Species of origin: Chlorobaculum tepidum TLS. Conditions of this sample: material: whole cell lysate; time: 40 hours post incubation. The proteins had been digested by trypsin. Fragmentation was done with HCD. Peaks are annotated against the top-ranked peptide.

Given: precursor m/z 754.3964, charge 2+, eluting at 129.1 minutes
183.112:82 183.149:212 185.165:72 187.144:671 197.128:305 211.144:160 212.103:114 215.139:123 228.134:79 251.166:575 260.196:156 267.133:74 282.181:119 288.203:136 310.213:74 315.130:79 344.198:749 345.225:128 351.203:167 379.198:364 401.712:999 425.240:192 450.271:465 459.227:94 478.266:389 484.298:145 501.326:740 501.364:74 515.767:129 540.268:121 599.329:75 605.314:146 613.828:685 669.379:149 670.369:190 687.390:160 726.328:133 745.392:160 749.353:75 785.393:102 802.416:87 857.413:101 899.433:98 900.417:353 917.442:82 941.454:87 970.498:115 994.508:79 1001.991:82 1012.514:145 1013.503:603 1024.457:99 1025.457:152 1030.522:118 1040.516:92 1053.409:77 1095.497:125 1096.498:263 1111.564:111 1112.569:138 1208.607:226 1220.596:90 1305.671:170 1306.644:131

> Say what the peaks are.
y7^2+ 401.712 | y4 501.326 | y11^2+ 613.828 | y9-17 1013.503 | a5 450.271 | b5 478.266 | b4 379.198 | y8-17 900.417 | internal-PV 197.128 | internal-LP-28 183.149 | internal-PVLD 425.240 | y12^2+ 670.369 | a4 351.203 | internal-LP 211.144 | y6 687.390 | p-18^2+ 745.392 | y6-18 669.379 | y11-17^2+ 605.314 | y9-18 1012.514 | y4-17 484.298 | y10-17 1112.569 | y2 288.203 | y9^2+ 515.767 | internal-PVLDD 540.268 | y9 1030.522 | y7-17 785.393 | y8-18 899.433 | y8^2+ 459.227 | b12 1220.596 | y7 802.416 | y8 917.442 | y5-17 599.329 | internal-LPV 310.213

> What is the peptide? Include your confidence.
[Gln->pyro-Glu]-QGLPVLDDADGRLR (confidence 99%)

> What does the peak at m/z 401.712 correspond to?
The ion y7^2+ gives the peak at m/z 401.712; it corresponds to the last 7 residues (DADGRLR), charge 2+.

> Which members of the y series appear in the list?
y2, y4, y6, y7, y8, y9, y11 and y12.